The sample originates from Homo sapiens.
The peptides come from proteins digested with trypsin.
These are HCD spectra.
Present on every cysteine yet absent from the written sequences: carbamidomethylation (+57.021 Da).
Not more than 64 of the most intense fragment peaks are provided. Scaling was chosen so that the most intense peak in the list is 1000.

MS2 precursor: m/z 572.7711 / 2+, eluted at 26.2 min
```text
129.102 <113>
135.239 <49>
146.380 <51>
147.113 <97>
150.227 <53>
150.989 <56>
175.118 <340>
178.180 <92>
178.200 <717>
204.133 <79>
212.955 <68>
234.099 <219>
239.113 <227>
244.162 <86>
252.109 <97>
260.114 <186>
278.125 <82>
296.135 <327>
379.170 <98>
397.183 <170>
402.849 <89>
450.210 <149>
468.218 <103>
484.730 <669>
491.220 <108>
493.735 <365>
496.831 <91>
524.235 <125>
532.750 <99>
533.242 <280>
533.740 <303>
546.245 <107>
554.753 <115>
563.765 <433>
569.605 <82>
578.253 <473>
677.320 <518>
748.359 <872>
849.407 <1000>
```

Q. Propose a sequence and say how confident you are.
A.
* GTHTAVSSNDR (confidence 0.99)

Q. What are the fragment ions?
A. y(1) (175.12), y(4) (491.22), y(5) (578.25), y(6) (677.32), y(7) (748.36), y(8) (849.41), y(9)^2+ (493.74), b(3) (296.14), b(4) (397.18), b(5) (468.22), y(9)-H2O^2+ (484.73), b(3)-H2O (278.13), b(4)-H2O (379.17), b(5)-H2O (450.21), precursor-H2O^2+ (563.77), int TH (239.11)

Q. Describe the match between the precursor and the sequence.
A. Using the theoretical m/z of 572.7707, one obtains an error of +0.7 ppm.

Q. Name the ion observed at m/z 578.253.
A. Assignment for m/z 578.253: y(5), i.e. the last 5 residues (SSNDR), charge 1+.